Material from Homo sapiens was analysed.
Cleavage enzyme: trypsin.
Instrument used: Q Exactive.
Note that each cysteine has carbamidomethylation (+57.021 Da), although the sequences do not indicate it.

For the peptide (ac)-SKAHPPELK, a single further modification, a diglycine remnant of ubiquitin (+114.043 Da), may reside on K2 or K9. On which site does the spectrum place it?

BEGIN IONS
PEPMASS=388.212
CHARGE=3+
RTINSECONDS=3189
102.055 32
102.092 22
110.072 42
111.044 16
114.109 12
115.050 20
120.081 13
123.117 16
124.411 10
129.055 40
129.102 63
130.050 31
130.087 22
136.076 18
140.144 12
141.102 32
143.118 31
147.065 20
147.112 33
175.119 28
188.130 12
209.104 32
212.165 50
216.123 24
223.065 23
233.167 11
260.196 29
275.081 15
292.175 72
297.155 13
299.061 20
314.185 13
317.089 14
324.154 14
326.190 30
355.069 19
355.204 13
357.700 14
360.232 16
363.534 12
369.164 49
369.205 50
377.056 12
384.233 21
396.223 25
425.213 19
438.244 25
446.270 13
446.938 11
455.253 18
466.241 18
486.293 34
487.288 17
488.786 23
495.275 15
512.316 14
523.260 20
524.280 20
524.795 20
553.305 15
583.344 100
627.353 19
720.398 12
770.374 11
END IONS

It is on K2, making the peptide (ac)-SK(gg)AHPPELK. Compatible with y5²⁺ at 292.175, y4 at 486.293 and y5 at 583.344: K2. Not compatible: K9.

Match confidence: 99%
Fragment assignments: 147.112 (y1 +K), 260.196 (y2 +L), 486.293 (y4 +PE), 583.344 (y5 +P), 292.175 (y5²⁺), 720.398 (y6 +H), 396.223 (y7²⁺ +A), 130.050 (b1 +(ac)-S), 129.102 (y1-H2O), 130.087 (y1-NH3), 425.213 (b3-H2O), 102.055 (a1), 324.154 (internal-PPE), 110.072 (imm H)